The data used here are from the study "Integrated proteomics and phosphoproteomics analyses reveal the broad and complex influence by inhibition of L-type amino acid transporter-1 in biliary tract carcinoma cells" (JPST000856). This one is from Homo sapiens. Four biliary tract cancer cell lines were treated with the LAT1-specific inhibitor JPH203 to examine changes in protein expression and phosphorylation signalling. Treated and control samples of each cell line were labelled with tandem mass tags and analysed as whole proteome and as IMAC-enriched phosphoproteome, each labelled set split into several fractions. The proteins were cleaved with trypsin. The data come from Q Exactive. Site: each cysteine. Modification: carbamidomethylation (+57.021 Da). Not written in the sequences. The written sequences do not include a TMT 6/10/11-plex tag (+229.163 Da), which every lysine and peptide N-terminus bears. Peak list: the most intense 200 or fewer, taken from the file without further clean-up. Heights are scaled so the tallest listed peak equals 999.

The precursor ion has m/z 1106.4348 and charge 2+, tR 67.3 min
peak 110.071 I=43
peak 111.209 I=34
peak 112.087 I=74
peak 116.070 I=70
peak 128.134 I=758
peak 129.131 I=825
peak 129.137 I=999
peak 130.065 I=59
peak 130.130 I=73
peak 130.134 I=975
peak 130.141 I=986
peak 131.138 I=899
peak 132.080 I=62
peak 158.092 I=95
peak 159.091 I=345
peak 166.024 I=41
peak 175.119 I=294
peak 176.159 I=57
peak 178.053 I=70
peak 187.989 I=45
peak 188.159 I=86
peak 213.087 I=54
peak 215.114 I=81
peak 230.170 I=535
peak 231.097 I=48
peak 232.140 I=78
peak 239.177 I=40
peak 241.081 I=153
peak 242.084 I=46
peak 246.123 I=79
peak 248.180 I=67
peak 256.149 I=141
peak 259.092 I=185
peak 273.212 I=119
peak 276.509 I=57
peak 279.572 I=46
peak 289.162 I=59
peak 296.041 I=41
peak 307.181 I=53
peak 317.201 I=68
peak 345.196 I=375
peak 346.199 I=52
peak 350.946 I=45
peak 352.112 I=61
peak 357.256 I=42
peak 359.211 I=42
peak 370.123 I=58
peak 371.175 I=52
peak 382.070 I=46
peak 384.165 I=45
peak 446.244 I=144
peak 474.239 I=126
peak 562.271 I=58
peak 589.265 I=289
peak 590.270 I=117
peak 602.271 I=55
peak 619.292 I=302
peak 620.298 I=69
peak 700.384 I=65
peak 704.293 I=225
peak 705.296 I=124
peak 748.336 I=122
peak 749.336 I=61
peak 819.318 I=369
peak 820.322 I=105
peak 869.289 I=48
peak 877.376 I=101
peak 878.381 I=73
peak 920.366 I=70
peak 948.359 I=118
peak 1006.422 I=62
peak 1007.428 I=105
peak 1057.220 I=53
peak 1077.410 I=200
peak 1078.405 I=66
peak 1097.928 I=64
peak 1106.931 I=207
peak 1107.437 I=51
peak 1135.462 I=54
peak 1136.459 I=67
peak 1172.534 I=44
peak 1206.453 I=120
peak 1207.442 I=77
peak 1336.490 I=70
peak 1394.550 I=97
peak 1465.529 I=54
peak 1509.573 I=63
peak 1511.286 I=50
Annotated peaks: tag reporter at 129.137, tag reporter at 130.141, tag reporter at 130.134, tag reporter at 131.138, tag reporter at 129.131, tag reporter at 128.134, cleaved tag at 230.170, b1 at 345.196, b5 at 819.318, imm W at 159.091, y6 at 619.292, y1 at 175.119, b3 at 589.265, b4 at 704.293, b7 at 1077.410, int EE at 259.092, int EE-H2O at 241.081, a2 at 446.244, b2 at 474.239, b4 M+1 at 705.296, y7 at 748.336, b8 at 1206.453, b6 at 948.359, b3 M+1 at 590.270, b5 M+1 at 820.322, y8 at 877.376, y1-NH3 at 158.092, y2-NH3 at 215.114, y2 at 232.140, imm R-NH3 at 112.087, tag reporter at 130.130, y8 M+1 at 878.381, a6 at 920.366, y6 M+1 at 620.298, a1 at 317.201, y10 M+1 at 1136.459, b7 M+1 at 1078.405, parent-NH3^2 at 1097.928, y9 at 1006.422, y7 M+1 at 749.336, y5 at 562.271, y6-NH3 at 602.271, y10 at 1135.462, b1 M+1 at 346.199, int EE-CO at 231.097, int EE-H2O M+1 at 242.084
Candidates:
* DEDDDEEEEEEGGSWGR 99%
Calculated monoisotopic mass: 2210.8563 Da | Precursor error: -0.5 ppm | Explained intensity: 80% | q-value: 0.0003 | Measured neutral mass: 2210.855 Da | Order not fixed by the main ion series: G13-W15